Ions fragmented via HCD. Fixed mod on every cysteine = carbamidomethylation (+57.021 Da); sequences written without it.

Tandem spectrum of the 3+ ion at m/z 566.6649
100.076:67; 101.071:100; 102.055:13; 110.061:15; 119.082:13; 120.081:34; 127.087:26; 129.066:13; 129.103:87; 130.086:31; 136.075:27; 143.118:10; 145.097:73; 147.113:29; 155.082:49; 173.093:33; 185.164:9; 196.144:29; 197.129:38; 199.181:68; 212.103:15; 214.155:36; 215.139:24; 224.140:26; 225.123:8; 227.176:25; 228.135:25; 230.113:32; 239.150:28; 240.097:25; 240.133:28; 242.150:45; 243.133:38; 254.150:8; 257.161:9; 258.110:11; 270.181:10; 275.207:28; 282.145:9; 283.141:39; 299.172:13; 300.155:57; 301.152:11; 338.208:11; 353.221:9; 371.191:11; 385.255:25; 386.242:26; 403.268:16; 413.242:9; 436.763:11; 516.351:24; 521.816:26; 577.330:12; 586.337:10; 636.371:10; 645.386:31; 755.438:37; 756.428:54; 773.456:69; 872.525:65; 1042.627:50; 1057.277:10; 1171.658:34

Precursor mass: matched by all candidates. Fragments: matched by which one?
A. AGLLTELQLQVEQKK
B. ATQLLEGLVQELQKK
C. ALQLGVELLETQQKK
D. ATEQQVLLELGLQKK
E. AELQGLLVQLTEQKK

Choose B, ATQLLEGLVQELQKK.

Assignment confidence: 99%
Peak identities: 101.071 -> Q immonium | 102.055 -> E immonium | 129.103 -> y1-18 | 130.086 -> y1-17 | 145.097 -> a2 | 147.113 -> y1 | 155.082 -> b2-18 | 173.093 -> b2 | 199.181 -> int LL-28 | 212.103 -> int TQ-18 | 214.155 -> int QL-28 | 215.139 -> int LE-28 | 225.123 -> int LE-18 | 227.176 -> int LL | 228.135 -> int VQ | 230.113 -> int TQ | 240.097 -> int QE-18 | 242.150 -> int QL | 243.133 -> int LE | 257.161 -> int QK | 258.110 -> int QE | 270.181 -> int GLV | 275.207 -> y2 | 282.145 -> int LEG-18 | 283.141 -> b3-18 | 300.155 -> int LEG | 301.152 -> b3 | 371.191 -> int QEL | 385.255 -> y3-18 | 386.242 -> y3-17 | 403.268 -> y3 | 413.242 -> int LLEG | 436.763 -> y7(2+) | 516.351 -> y4 | 521.816 -> y9(2+) | 577.330 -> y10-18(2+) | 586.337 -> y10(2+) | 645.386 -> y5 | 755.438 -> y6-18 | 756.428 -> y6-17 | 773.456 -> y6 | 872.525 -> y7 | 1042.627 -> y9 | 1171.658 -> y10